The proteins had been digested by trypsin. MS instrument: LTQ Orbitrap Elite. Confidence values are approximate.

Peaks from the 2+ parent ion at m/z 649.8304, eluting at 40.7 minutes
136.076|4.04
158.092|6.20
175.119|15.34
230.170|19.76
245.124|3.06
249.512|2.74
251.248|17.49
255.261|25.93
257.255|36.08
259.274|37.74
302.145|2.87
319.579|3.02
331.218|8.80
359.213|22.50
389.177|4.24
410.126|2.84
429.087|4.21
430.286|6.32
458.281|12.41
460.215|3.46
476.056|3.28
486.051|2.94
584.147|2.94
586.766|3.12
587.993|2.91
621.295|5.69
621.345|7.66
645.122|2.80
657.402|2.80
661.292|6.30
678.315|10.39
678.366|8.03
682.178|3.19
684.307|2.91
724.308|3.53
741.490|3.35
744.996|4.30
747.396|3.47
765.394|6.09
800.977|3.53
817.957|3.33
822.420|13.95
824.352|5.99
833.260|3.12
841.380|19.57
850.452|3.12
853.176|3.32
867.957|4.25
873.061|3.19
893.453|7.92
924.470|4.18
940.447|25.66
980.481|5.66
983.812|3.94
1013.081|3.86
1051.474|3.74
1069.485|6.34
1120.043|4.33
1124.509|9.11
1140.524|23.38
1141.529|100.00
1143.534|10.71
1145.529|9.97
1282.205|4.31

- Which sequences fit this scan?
    [TMT6plex]-EVYGSGASGSR, 99%

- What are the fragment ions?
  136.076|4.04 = immonium Y
158.092|6.20 = y1-NH3
175.119|15.34 = y1
230.170|19.76 = tag ion
245.124|3.06 = y2-NH3
249.512|2.74 = ?
251.248|17.49 = ?
255.261|25.93 = ?
257.255|36.08 = ?
259.274|37.74 = ?
302.145|2.87 = y3-NH3
319.579|3.02 = ?
331.218|8.80 = a1
359.213|22.50 = b1
389.177|4.24 = y4-NH3
410.126|2.84 = ?
429.087|4.21 = ?
430.286|6.32 = a2
458.281|12.41 = b2
460.215|3.46 = y5-NH3
476.056|3.28 = ?
486.051|2.94 = ?
584.147|2.94 = ?
586.766|3.12 = ?
587.993|2.91 = ?
621.295|5.69 = y7
621.345|7.66 = b3
645.122|2.80 = ?
657.402|2.80 = ?
661.292|6.30 = y8-NH3
678.315|10.39 = y8
678.366|8.03 = b4
682.178|3.19 = ?
684.307|2.91 = ?
724.308|3.53 = ?
741.490|3.35 = ?
744.996|4.30 = ?
747.396|3.47 = ?
765.394|6.09 = b5
800.977|3.53 = ?
817.957|3.33 = ?
822.420|13.95 = b6
824.352|5.99 = y9-NH3
833.260|3.12 = ?
841.380|19.57 = y9
850.452|3.12 = ?
853.176|3.32 = ?
867.957|4.25 = ?
873.061|3.19 = ?
893.453|7.92 = b7
924.470|4.18 = ?
940.447|25.66 = y10
980.481|5.66 = b8
983.812|3.94 = ?
1013.081|3.86 = ?
1051.474|3.74 = ?
1069.485|6.34 = ?
1120.043|4.33 = ?
1124.509|9.11 = ?
1140.524|23.38 = ?
1141.529|100.00 = ?
1143.534|10.71 = ?
1145.529|9.97 = ?
1282.205|4.31 = ?

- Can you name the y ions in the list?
  y1, y7, y8, y9 and y10.

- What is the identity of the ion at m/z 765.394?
  m/z 765.394 corresponds to b5, i.e. the first 5 residues (EVYGS), charge 1+.

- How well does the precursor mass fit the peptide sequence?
  theoretical_mz=649.8305; error=-0.2 ppm.

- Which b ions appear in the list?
  b1, b2, b3, b4, b5, b6, b7 and b8.